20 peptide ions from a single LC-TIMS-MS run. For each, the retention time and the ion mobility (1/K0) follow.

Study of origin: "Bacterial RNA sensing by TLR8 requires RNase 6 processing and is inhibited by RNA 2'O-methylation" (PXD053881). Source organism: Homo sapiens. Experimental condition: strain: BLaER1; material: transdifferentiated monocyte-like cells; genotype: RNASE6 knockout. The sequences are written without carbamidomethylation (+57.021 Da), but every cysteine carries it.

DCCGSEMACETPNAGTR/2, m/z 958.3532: 22.1 min, 1/K0 1.067
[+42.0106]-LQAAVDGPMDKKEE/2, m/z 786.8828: 32.1 min, 1/K0 1.084
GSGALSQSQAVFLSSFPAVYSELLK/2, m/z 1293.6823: 93.0 min, 1/K0 1.402
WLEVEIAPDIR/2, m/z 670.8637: 76.3 min, 1/K0 0.937
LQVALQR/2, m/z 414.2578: 24.6 min, 1/K0 0.759
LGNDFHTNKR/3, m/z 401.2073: 6.1 min, 1/K0 0.700
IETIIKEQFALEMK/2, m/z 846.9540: 61.4 min, 1/K0 1.109
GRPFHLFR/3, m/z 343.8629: 22.1 min, 1/K0 0.711
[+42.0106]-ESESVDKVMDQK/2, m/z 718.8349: 27.2 min, 1/K0 0.988
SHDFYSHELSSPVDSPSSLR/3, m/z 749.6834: 46.5 min, 1/K0 0.901
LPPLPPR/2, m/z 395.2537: 32.1 min, 1/K0 0.805
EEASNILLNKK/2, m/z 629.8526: 21.2 min, 1/K0 0.943
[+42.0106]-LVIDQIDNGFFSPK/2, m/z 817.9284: 91.6 min, 1/K0 1.097
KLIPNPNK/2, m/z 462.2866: 10.1 min, 1/K0 0.808
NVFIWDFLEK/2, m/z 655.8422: 89.5 min, 1/K0 0.930
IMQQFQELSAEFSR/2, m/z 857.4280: 76.9 min, 1/K0 1.079
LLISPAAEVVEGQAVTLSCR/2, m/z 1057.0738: 80.2 min, 1/K0 1.187
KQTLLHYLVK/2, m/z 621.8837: 34.2 min, 1/K0 0.944
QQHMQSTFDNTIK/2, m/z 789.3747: 20.5 min, 1/K0 1.022
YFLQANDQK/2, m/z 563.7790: 25.5 min, 1/K0 0.892